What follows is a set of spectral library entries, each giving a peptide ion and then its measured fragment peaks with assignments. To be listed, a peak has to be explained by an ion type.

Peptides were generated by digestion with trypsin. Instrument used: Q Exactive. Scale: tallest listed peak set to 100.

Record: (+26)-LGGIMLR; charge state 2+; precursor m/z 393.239
175.119 [100] y1
532.327 [97] y4
254.149 [71] b3
226.155 [57] a3
288.203 [56] y2
419.243 [54] y3
629.343 [45] y6-NH3
271.176 [45] y2-NH3
217.137 [37] int(IM-CO)
646.370 [33] y6
245.132 [25] int(IM)
158.092 [22] y1-NH3
169.134 [14] a2
402.218 [13] y3-NH3
228.134 [9] int(GGI)
515.300 [7] y4-NH3
359.175 [7] int(GGIM)
140.107 [6] b1
367.234 [5] b4
157.108 [3] y1-H2O
197.128 [3] b2
Chance of being right: 90%

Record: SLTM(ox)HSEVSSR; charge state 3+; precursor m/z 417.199
173.129 [100] a2
664.326 [41] y6
175.119 [31] y1
801.385 [26] y7
401.196 [25] y7++
349.183 [17] y3
448.252 [17] y4
392.191 [16] y7-H2O++
577.295 [14] y5
201.123 [9] b2
158.093 [8] y1-NH3
225.098 [6] int(HS)
187.144 [5] int(LT-CO)
262.150 [4] y2
646.317 [4] y6-H2O
245.125 [4] y2-NH3
783.374 [4] y7-H2O
332.160 [3] y3-NH3
215.138 [2] int(LT)
559.284 [2] y5-H2O
784.361 [2] y7-NH3
453.213 [2] int(HSEV)
Chance of being right: 99%